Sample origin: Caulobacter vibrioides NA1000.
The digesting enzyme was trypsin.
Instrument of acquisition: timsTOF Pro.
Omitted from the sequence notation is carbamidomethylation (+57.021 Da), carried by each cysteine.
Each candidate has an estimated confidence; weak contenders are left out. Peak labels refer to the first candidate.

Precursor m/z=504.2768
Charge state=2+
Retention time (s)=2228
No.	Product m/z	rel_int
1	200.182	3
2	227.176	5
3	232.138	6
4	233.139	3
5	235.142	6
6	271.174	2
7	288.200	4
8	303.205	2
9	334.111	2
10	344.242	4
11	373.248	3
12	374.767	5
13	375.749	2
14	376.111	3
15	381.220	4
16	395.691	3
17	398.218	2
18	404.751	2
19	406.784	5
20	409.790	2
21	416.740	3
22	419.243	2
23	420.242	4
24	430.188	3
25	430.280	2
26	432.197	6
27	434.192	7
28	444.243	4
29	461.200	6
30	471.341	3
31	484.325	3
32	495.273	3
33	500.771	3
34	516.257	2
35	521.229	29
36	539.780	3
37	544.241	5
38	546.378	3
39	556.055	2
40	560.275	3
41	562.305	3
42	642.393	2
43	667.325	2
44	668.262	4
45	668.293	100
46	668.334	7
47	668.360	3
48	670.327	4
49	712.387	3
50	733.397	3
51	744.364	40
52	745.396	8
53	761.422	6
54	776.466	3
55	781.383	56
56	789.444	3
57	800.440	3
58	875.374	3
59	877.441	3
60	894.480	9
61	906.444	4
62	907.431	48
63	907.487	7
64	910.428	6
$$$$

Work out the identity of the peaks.
232.138 -> y2 | 434.192 -> y4 | 521.229 -> y5 | 668.293 -> y6 | 781.383 -> y7 | 894.480 -> y8 | 227.176 -> b2 | 877.441 -> y8-NH3 | 495.273 -> parent-H2O²⁺

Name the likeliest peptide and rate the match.
#1 LLIFSSDGR (prob. 0.99)

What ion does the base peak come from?
The ion observed at m/z 668.293 is y6. It represents the last 6 residues (FSSDGR), charge 1+.